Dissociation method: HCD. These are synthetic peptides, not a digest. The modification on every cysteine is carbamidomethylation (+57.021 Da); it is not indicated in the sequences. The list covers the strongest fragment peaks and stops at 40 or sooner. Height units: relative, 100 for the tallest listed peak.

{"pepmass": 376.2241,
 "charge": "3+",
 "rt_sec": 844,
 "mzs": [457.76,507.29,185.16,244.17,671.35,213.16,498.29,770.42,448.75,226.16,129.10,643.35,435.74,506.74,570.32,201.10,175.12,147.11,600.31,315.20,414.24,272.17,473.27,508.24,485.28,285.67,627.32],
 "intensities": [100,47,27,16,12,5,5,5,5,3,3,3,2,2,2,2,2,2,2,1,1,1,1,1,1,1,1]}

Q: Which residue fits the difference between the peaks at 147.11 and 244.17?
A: Peak-to-peak difference 97.06; matches proline (P), residue mass 97.05.

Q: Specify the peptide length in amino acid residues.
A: It has 11 residues.

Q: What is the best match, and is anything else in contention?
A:
  LVSRTPGTAPK, probability 0.99

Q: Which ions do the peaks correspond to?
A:
y1-H2O	129.10
y1	147.11
a2	185.16
b2	213.16
y2-H2O	226.16
y2	244.17
y6^2	285.67
y3	315.20
y8^2	414.24
y9-H2O^2	448.75
y9^2	457.76
y5	473.27
y10-H2O^2	498.29
y10^2	507.29
y6	570.32

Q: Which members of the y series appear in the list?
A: y1, y2, y3, y5, y6, y8, y9 and y10.

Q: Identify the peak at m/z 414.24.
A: m/z 414.24 is due to y8^2, that is, the last 8 residues (RTPGTAPK), charge 2+.